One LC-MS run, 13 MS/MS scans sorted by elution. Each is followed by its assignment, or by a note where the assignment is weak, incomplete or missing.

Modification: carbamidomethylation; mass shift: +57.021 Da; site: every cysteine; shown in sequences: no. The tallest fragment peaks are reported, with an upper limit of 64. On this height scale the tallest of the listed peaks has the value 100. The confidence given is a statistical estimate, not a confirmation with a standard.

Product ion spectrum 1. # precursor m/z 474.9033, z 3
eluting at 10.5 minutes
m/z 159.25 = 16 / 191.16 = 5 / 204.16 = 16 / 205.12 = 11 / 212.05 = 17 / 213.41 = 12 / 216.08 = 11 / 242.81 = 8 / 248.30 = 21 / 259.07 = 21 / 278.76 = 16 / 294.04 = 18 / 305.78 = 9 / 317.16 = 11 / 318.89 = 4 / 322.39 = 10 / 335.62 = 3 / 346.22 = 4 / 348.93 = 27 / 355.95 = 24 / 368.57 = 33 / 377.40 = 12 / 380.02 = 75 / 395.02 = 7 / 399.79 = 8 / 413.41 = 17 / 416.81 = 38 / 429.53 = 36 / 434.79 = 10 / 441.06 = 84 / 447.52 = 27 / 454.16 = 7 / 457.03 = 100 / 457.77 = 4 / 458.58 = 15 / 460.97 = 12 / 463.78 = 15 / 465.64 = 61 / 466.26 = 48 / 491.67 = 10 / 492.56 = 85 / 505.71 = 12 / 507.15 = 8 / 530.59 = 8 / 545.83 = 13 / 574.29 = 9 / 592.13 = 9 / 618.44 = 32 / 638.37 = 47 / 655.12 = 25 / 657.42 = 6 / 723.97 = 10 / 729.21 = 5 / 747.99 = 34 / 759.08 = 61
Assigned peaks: no ion series assigned
Peptide: unassigned

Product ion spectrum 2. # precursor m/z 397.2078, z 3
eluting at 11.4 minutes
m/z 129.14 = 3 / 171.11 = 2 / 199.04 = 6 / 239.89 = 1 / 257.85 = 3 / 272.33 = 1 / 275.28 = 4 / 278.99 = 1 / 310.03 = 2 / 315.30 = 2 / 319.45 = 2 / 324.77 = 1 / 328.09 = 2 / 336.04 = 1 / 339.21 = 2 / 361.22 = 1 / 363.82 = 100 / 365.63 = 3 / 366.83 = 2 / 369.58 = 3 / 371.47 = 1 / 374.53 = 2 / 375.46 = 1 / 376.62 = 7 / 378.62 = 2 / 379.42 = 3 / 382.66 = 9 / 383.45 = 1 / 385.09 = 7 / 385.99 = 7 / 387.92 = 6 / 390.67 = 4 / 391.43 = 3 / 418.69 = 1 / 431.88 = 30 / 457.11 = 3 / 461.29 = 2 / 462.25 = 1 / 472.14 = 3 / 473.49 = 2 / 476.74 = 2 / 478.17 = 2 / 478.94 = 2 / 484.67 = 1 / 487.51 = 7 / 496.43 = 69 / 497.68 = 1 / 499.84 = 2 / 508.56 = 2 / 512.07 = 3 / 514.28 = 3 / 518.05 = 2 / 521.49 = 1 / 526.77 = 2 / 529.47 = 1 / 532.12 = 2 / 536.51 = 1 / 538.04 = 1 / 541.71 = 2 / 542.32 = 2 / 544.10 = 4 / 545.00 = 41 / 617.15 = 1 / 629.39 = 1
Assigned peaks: 171.11: a2, 199.04: b2, 328.09: b3, 339.21: y5^2, 363.82: y9^3, 385.09: b4, 431.88: y7^2, 496.43: y8^2, 545.00: y9^2
Peptide: TPEGQQAFRR (prob. 98%)
Modifications: none
Precursor mass error: +1.3 ppm

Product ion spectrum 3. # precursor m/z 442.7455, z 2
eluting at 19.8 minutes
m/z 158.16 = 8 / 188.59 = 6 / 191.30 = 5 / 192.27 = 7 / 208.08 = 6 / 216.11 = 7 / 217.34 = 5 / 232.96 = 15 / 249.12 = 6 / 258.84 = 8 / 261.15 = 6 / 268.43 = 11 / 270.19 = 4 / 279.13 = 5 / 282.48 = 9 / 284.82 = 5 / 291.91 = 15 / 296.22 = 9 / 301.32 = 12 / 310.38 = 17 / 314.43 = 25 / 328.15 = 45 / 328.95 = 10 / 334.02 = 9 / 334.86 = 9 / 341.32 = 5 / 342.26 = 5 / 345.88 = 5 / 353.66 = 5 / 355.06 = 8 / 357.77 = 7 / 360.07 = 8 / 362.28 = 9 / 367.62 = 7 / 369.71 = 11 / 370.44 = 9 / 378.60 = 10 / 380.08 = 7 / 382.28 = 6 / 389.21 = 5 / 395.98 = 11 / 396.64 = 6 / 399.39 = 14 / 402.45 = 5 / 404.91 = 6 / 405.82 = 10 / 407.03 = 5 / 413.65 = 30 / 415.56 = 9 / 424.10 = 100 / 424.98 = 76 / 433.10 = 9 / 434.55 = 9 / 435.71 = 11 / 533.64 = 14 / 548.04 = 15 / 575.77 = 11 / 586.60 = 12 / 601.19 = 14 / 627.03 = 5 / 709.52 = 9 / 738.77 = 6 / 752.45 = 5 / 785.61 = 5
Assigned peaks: no ion series assigned
Peptide: no confident match

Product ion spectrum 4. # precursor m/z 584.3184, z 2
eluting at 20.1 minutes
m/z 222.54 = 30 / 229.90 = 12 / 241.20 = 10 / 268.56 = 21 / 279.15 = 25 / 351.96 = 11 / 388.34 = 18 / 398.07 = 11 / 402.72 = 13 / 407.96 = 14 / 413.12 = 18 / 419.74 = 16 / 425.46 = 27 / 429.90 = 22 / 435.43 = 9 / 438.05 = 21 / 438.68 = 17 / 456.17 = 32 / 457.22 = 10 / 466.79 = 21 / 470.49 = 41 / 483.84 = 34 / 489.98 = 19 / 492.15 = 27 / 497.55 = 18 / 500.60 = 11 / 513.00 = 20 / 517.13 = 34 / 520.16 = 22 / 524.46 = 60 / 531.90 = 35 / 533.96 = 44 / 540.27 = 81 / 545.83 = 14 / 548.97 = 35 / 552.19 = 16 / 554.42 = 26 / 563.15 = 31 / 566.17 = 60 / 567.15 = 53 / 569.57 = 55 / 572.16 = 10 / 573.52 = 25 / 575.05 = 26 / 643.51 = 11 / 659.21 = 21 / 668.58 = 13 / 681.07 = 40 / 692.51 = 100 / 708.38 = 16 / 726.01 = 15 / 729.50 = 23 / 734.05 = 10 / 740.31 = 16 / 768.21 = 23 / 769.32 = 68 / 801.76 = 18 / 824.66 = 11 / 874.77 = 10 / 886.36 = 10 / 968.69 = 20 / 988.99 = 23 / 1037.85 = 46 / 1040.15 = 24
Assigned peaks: no ion series assigned
Peptide: not identified

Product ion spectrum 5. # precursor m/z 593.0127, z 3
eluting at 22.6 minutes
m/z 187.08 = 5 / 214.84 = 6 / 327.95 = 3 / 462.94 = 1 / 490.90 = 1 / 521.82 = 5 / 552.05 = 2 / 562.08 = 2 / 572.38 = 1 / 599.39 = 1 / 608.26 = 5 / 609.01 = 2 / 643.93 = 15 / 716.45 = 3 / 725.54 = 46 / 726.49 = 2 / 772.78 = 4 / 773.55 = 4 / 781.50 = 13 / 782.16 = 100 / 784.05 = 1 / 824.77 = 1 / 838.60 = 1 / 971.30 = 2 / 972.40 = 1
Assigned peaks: 187.08: a2, 214.84: b2, 562.08: b5, 608.26: y10^2, 643.93: y11^2, 772.78: y13-H2O^2, 782.16: y13^2
Peptide: TLM[Oxidation]EAIQRLVTVMKK (prob. 80%)

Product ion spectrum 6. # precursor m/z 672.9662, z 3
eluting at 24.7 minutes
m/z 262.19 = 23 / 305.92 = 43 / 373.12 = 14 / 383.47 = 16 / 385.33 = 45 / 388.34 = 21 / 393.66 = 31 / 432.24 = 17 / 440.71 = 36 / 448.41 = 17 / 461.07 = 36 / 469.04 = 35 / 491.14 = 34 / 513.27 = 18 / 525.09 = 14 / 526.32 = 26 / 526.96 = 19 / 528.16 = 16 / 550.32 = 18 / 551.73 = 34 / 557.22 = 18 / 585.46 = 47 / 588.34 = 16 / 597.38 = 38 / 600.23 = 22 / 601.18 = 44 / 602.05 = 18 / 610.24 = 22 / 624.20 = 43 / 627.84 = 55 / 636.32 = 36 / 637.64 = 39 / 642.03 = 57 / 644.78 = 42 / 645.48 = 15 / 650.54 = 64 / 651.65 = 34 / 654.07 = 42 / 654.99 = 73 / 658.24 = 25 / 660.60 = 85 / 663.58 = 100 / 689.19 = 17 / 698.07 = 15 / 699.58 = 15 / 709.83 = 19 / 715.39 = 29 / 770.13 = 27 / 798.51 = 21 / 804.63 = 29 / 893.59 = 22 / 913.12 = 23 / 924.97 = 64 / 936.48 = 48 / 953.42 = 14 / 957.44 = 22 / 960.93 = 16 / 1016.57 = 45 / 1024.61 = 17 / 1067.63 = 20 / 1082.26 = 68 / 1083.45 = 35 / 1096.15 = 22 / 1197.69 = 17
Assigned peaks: no ion series assigned
Peptide: no peptide assigned

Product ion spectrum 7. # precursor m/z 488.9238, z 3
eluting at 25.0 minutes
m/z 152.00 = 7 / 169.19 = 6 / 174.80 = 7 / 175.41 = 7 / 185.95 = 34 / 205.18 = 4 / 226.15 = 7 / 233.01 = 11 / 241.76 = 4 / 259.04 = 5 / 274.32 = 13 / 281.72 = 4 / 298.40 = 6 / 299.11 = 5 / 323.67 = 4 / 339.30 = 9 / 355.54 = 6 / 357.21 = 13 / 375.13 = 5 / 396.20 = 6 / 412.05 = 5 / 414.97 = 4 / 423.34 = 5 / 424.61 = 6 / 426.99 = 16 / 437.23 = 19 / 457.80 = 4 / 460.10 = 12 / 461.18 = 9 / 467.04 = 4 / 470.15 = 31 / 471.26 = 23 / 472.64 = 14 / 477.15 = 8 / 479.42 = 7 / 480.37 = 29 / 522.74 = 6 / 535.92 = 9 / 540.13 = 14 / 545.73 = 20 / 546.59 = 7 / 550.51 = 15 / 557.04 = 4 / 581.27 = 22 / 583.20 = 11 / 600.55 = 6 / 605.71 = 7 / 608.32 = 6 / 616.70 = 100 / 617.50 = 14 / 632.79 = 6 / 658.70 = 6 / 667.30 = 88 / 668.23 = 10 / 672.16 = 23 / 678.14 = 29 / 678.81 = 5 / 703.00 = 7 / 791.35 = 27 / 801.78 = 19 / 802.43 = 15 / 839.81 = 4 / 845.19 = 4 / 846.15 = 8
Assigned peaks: 205.18: a2, 233.01: b2, 357.21: b4-H2O, 375.13: b4, 470.15: b5-H2O, 545.73: y9^2, 581.27: y10^2, 616.70: y11^2, 667.30: y12^2
Peptide: MTAAIMTEEKLAR (prob. 65%)

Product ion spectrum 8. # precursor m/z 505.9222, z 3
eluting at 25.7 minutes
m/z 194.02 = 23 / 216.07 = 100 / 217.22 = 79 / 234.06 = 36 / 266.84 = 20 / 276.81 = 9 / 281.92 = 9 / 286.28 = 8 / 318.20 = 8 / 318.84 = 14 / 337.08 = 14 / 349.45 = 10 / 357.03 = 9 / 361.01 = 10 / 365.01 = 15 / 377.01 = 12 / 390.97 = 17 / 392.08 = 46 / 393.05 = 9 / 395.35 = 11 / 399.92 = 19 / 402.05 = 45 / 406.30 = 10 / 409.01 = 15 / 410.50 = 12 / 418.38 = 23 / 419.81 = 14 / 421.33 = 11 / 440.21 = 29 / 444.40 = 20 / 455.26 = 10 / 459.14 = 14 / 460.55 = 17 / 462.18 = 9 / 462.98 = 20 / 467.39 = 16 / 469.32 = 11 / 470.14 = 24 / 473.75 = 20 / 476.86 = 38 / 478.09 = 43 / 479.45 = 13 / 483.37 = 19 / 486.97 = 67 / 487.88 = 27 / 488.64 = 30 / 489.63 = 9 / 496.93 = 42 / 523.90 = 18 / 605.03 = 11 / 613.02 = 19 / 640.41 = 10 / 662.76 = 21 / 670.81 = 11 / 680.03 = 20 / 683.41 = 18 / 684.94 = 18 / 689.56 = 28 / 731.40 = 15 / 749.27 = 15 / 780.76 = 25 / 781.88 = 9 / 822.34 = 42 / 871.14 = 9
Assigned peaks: no ion series assigned
Peptide: none found

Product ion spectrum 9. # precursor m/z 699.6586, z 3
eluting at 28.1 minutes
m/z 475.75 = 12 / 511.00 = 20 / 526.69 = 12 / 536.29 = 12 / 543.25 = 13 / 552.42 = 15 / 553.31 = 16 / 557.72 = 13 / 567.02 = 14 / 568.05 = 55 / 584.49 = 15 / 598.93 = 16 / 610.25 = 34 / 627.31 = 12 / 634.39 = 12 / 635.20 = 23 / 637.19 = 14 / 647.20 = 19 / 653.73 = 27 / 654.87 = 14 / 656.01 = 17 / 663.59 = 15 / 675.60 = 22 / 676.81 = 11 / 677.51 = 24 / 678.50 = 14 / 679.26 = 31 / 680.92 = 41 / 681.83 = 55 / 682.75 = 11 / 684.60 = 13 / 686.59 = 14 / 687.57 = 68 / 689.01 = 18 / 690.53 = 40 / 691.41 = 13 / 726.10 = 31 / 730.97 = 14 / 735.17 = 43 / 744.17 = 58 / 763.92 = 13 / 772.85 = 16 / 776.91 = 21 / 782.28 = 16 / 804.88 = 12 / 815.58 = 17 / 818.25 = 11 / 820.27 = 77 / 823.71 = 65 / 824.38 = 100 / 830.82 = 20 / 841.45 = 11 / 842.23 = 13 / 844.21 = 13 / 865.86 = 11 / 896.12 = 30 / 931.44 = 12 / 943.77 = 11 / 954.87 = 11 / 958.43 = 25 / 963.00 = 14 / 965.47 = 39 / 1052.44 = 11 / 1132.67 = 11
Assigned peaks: no ion series assigned
Peptide: no reliable match

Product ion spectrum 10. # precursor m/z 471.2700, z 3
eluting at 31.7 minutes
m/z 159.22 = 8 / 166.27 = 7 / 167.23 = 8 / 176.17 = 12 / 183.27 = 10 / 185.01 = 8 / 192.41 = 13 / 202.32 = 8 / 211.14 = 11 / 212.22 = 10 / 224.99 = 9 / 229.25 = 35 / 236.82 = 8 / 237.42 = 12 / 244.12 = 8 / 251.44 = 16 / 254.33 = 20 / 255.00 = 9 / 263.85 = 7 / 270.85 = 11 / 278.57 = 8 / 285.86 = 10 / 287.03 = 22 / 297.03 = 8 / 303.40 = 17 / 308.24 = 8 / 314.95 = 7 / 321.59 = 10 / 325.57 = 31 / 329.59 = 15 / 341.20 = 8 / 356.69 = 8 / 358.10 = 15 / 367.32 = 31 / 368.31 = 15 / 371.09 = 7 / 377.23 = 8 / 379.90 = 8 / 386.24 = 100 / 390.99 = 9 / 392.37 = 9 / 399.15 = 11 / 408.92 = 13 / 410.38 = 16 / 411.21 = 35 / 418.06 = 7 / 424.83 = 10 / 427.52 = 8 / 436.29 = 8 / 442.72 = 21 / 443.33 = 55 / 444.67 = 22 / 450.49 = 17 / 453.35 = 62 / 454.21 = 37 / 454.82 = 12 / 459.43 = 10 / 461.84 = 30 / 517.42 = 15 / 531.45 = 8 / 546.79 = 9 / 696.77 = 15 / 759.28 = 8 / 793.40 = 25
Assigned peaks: no ion series assigned
Peptide: no peptide assigned

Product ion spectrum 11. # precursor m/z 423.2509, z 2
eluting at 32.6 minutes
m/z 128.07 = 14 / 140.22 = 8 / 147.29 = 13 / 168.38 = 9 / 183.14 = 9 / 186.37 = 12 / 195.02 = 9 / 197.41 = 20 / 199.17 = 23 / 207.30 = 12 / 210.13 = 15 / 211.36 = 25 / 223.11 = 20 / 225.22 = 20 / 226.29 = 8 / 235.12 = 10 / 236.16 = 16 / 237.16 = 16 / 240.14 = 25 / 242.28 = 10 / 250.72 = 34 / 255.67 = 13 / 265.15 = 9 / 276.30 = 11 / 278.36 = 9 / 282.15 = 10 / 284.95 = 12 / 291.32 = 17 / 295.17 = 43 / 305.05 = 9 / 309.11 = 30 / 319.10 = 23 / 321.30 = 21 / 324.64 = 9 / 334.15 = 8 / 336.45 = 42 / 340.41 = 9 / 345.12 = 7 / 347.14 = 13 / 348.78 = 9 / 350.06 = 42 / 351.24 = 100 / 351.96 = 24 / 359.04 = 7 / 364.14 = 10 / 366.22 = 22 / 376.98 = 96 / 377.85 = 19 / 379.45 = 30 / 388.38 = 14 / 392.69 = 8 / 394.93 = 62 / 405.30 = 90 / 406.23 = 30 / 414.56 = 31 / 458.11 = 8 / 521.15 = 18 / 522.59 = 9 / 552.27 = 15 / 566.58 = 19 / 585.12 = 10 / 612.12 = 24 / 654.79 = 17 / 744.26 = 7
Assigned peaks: no ion series assigned
Peptide: no confident match

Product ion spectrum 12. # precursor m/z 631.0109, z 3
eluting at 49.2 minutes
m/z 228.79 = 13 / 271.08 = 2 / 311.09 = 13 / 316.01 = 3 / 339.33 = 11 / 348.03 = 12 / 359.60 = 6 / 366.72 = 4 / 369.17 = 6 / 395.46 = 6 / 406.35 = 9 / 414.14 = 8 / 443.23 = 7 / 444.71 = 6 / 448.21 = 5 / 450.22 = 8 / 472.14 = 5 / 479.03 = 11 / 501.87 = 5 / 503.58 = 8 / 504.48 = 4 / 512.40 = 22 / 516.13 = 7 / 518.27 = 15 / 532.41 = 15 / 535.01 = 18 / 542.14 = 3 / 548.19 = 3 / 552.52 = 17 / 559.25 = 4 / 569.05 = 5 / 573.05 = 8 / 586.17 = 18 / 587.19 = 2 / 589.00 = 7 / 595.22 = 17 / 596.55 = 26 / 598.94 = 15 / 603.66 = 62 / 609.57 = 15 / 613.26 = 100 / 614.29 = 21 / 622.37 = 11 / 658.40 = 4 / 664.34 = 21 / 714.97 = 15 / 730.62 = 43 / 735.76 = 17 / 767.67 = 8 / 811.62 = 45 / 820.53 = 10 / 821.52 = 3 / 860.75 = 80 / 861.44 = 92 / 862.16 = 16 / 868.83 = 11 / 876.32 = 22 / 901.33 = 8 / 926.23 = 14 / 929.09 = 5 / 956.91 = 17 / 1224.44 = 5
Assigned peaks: no ion series assigned
Peptide: no peptide assigned

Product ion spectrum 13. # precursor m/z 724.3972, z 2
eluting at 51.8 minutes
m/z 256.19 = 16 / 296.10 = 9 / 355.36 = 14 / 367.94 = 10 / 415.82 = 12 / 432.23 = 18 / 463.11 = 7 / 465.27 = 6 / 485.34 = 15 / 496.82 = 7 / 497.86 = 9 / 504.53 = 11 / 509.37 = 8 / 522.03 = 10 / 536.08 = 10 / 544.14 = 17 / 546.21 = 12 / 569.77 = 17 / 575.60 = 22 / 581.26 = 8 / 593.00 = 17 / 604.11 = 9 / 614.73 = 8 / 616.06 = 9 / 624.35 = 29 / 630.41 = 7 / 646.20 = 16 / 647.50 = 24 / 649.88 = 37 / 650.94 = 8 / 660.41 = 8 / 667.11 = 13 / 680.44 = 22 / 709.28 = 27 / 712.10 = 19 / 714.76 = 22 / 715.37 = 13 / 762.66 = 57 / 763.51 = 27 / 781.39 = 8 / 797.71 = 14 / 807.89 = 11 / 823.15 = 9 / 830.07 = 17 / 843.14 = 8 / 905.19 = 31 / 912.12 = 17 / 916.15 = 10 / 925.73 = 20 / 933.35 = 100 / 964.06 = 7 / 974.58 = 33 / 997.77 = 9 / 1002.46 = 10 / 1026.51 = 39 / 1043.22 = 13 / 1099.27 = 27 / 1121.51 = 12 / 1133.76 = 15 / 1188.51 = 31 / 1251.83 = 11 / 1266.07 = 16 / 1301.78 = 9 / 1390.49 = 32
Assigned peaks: 367.94: b4-H2O, 536.08: y4, 624.35: y11^2, 667.11: b7-H2O, 715.37: parent-H2O^2, 781.39: b8-NH3, 912.12: b9, 933.35: y8, 1133.76: y10, 1188.51: b11
Peptide: EANAEGILNYLLK (prob. 85%)
Modifications: none
Precursor mass error: +5.5 ppm

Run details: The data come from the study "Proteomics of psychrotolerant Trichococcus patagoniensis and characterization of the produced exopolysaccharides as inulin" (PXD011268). Sample from Trichococcus patagoniensis. Sample details: strain: DSM 18806T; material: cells; treatment: growth at 30 °C; extract: French press lysate, in-gel tryptic digest; fraction: gel slice a. Protease: trypsin. Data were collected with CID fragmentation on LTQ Orbitrap. Fragment masses are of low resolution, good to about 0.5 m/z.